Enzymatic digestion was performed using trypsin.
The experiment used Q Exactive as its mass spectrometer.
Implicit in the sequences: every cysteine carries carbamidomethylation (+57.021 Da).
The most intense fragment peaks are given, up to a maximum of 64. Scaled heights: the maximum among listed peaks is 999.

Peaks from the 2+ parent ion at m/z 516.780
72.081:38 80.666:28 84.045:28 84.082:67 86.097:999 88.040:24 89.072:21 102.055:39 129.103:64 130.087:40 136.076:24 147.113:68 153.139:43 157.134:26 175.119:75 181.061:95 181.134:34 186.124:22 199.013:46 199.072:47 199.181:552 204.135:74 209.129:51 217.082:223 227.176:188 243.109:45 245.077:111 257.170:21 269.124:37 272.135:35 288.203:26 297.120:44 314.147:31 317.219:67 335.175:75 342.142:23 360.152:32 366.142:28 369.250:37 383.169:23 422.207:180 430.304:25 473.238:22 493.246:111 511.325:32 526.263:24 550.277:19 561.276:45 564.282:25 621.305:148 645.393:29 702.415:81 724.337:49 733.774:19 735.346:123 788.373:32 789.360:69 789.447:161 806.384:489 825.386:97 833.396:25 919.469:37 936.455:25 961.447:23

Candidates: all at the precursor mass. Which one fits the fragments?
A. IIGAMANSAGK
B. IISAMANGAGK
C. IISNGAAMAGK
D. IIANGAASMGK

Best fit: D
The b and y ion matches total 5 for A, 5 for B, 5 for C and 11 for D.

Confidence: 99%
Peak annotations: 86.097 immonium L/I, 199.181 a2, 806.384 y9, 227.176 b2, 422.207 y4, 621.305 y7, 735.346 y8, 493.246 y5, 335.175 y3, 204.135 y2, 789.360 y9-NH3, 147.113 y1, 84.082 immonium K-NH3, 129.103 y1-H2O, 243.109 int ANG, 130.087 y1-NH3, 919.469 y10, 788.373 y9-H2O, 314.147 int ANGA, 564.282 y6, 186.124 y2-H2O